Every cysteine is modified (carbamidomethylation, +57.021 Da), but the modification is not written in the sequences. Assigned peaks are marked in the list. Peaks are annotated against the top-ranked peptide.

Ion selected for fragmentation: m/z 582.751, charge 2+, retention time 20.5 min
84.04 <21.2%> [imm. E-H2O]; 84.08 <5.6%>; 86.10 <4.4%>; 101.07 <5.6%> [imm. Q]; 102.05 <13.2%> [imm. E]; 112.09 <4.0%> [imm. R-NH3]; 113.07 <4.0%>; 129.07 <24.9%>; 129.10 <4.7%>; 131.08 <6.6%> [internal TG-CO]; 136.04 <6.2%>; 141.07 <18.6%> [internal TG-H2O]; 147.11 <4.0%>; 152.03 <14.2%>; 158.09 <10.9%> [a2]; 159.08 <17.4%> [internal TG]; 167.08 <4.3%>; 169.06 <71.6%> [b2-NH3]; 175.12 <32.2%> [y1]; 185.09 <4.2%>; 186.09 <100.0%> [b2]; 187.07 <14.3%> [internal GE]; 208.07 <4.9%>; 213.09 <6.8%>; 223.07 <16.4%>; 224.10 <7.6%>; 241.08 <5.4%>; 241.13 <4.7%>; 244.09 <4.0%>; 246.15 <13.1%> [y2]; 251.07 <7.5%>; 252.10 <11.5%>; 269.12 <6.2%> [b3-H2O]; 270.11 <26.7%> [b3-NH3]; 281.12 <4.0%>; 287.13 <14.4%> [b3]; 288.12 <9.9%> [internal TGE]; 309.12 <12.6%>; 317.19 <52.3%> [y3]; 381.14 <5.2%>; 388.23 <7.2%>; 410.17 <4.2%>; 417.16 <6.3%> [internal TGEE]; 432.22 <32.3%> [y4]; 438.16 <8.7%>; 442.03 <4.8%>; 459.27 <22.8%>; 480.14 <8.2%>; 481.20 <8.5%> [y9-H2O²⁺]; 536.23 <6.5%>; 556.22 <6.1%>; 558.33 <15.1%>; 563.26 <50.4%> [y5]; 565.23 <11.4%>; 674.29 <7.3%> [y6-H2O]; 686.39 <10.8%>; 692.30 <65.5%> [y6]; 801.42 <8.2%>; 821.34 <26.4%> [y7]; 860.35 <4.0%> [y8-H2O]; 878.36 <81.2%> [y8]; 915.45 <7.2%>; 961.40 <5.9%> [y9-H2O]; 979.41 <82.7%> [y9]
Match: GQTGEEMDAAR (0.99)
Modifications: none | Chemical formula: C44H73N15O20S | Calculated mass: 1163.4877 Da | Bond coverage: 9 of 10 | Protein's organism: Sparus aurata | Observed mass: 1163.487 Da | Stretches of unproven order: G1-Q2

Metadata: Species: Sparus aurata. Conditions of this sample: material: skin mucus; treatment: hypoxia. Cleaved with trypsin. The experiment used Q Exactive as its mass spectrometer.